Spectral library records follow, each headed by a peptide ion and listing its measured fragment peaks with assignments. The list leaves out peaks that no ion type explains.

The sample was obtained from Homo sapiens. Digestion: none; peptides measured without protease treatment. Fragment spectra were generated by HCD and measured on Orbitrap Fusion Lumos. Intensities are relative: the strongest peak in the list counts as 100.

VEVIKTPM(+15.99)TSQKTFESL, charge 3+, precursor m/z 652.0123
[
120.081	40 [imm F];
132.102	27 [y1];
201.124	73 [a2];
219.134	24 [y2];
229.118	100 [b2];
328.186	18 [b3];
442.302	12 [int VIKT];
642.811	13 [y11²⁺];
757.385	14 [y13²⁺];
854.952	14 [y15-NH3²⁺];
863.461	32 [y15²⁺];
1284.617	26 [y11];
1385.653	14 [y12]
]
Match confidence: 0.99

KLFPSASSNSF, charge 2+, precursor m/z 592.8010
[
120.081	86 [imm F];
166.086	100 [y1];
202.082	18 [int SN];
224.176	9 [b2-H2O];
235.107	17 [y2-H2O];
242.186	16 [b2];
253.118	67 [y2];
256.130	10 [int PSA];
343.161	17 [int PSAS];
349.150	9 [y3-H2O];
350.134	11 [y3-NH3];
361.259	15 [a3];
371.244	35 [b3-H2O];
372.228	13 [b3-NH3];
376.147	8 [int SSNS];
389.254	83 [b3];
510.262	17 [b10²⁺];
524.198	9 [y5-NH3];
544.236	18 [int PSASSN];
573.343	10 [b5];
584.291	8 [precursor-NH3²⁺];
595.242	9 [y6-NH3];
644.377	43 [b6];
713.398	9 [b7-H2O];
731.409	28 [b7];
778.335	28 [y8-H2O];
779.321	47 [y8-NH3];
796.347	60 [y8];
800.431	18 [b8-H2O];
818.441	33 [b8];
914.471	14 [b9-H2O];
915.464	15 [b9-NH3];
925.406	8 [y9-H2O];
926.393	12 [y9-NH3];
932.483	81 [b9];
943.418	11 [y9];
991.520	9 [a10];
1001.506	21 [b10-H2O];
1002.496	19 [b10-NH3];
1019.515	55 [b10]
]
Match confidence: 0.99

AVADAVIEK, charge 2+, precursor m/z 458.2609
[
129.102	16 [y1-H2O];
130.086	6 [y1-NH3];
143.118	93 [a2];
147.113	12 [y1];
159.077	2 [int AD-CO];
171.113	32 [b2];
187.072	3 [int AD];
242.150	2 [b3];
243.134	2 [int IE];
258.108	11 [int ADA];
258.145	11 [y2-H2O];
276.155	12 [y2];
284.197	1 [int AVI];
286.140	7 [int VAD];
329.181	8 [a4];
357.177	23 [b4];
389.239	20 [y3];
399.223	4 [int DAVI];
488.308	5 [y4];
509.272	6 [b6-H2O];
559.345	20 [y5];
674.372	21 [y6];
745.410	100 [y7];
844.477	4 [y8]
]
Match confidence: 0.99